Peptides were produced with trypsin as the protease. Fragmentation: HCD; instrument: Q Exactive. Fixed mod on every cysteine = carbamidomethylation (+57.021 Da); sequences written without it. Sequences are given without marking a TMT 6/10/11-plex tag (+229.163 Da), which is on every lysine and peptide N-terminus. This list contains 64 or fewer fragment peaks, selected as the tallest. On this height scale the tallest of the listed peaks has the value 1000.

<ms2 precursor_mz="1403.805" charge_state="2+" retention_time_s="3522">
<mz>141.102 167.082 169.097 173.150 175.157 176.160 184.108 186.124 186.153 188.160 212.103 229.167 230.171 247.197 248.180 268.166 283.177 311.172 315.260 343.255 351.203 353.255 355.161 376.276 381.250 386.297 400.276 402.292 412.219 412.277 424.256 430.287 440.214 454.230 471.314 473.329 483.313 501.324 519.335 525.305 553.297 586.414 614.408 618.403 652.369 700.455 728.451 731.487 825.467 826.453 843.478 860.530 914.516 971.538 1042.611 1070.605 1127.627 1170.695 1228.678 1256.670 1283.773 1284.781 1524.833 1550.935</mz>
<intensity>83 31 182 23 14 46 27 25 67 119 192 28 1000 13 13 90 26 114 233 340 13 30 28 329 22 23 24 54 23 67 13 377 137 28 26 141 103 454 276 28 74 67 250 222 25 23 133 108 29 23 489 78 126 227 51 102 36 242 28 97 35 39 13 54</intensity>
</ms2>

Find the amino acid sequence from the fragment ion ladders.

With m/z 1403.805 and charge 2+, the precursor has a neutral mass of 2805.595 Da.

Starting from water plus a proton (19.018), the y series reads from the C-terminus:
y1 376.276: +357.258 = K(+229.16)
y2 519.335: +143.059 = E(+14.02)
y3 618.403: +99.068 = V
y4 731.487: +113.084 = L/I
y5 860.530: +129.043 = E
y? 1170.695: +310.165 = a stretch that the mass alone does not identify
y? 1283.773: +113.078 = L/I
y? 1550.935: +267.162 = a stretch that the mass alone does not identify
Remaining mass between the last y ion and MH+: 1255.67 = a stretch that the mass alone does not identify

Reading from the N-terminal end, the b series starts at a proton (1.007):
b1 343.255: +342.248 = L/I with the terminal +229.16
b2 430.287: +87.032 = S
b3 501.324: +71.037 = A
b4 614.408: +113.084 = L/I
b5 728.451: +114.043 = N
b6 843.478: +115.027 = D
b7 914.516: +71.038 = A
b8 971.538: +57.022 = G
b9 1070.605: +99.067 = V
b10 1127.627: +57.022 = G
b11 1256.670: +129.043 = E

Result: LSALNDAGVGE<gap 267.162>L<gap 310.165>ELVE[Methyl]K, incomplete where a mass is shown. L = Leu or Ile.

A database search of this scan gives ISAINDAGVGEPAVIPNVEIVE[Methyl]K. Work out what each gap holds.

PAV accounts for the 267.162 gap (calc. 267.158).
PNV accounts for the 310.165 gap (calc. 310.164).
Its calculated mass is 2805.589 Da, and the precursor gives 2805.595.

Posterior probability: 90%
Assignments:
m/z 376.276: y1
m/z 519.335: y2
m/z 618.403: y3
m/z 731.487: y4
m/z 860.530: y5
m/z 1170.695: y8
m/z 1283.773: y9
m/z 1550.935: y12
m/z 343.255: b1
m/z 430.287: b2
m/z 501.324: b3
m/z 614.408: b4
m/z 728.451: b5
m/z 843.478: b6
m/z 914.516: b7
m/z 971.538: b8
m/z 1070.605: b9
m/z 1127.627: b10
m/z 1256.670: b11
m/z 412.277: b2-H2O
m/z 483.313: b3-H2O
m/z 825.467: b6-H2O
m/z 826.453: b6-NH3
m/z 315.260: a1
m/z 402.292: a2
m/z 473.329: a3
m/z 586.414: a4
m/z 700.455: a5
m/z 1042.611: a9
m/z 1228.678: a11
m/z 141.102: int PA-CO
m/z 169.097: int PA
m/z 184.108: int PN-CO
m/z 212.103: int PN
m/z 268.166: int PAV
m/z 311.172: int PNV
m/z 355.161: int GEPA
m/z 381.250: int PAVI
m/z 424.256: int VIPN
m/z 440.214: int PNVE
m/z 553.297: int PNVEI
m/z 652.369: int PNVEIV
m/z 230.171: intact tag
m/z 1284.781: y9 13C